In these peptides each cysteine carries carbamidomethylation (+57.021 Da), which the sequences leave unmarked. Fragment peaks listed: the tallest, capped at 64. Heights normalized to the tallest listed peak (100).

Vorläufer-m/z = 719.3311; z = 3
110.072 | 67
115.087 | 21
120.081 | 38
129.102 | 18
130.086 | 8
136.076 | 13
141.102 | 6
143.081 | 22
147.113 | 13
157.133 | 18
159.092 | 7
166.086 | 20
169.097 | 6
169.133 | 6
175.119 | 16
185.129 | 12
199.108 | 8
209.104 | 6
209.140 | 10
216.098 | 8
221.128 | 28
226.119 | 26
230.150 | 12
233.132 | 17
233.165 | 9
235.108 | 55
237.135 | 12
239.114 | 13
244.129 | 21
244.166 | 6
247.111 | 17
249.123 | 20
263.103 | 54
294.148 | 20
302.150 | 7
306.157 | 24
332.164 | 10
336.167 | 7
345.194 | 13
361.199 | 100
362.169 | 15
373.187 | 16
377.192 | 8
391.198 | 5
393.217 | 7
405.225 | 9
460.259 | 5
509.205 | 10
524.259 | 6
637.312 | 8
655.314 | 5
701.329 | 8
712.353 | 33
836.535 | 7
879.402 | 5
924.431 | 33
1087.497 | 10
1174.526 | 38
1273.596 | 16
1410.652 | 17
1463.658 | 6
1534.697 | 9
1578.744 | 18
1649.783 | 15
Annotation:
147.11  y(1)
294.15  y(2)
393.22  y(3)
524.26  y(4)
1463.66  y(13)
1534.70  y(14)
263.10  b(2)
362.17  b(3)
509.21  b(4)
879.40  b(8)
129.10  y(1)-18
130.09  y(1)-17
230.15  y(2)-64
460.26  y(4)-64
235.11  a(2)
332.16  M(+15.99)IA internal
110.07  Imm-H
120.08  Imm-F
Hits:
#1 DFVM(+15.99)IAADQSNSHSIMVM(+15.99)K (prob. 99%)
PTMs: oxidation on M4 and oxidation on M18
Monoisotopic mass: 2154.9748 Da
Matched intensity: 32%
Cleavages seen: 10 of 18
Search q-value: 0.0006
Observed mass: 2154.971 Da
Residues whose order the peaks leave open: D1-F2, A7-D8, Q9-I15

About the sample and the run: The study covers Spodoptera frugiperda and Trichoplusia ni. Sample conditions: strain: Sf21; material: cells; extract: tryptic peptides, high pH reversed-phase prefractionated; method: MaxQuant Andromeda peak list, HCD FTMS. Proteolysis: trypsin. Processing: isotope clusters collapsed and converted to charge 1; other peaks left as measured.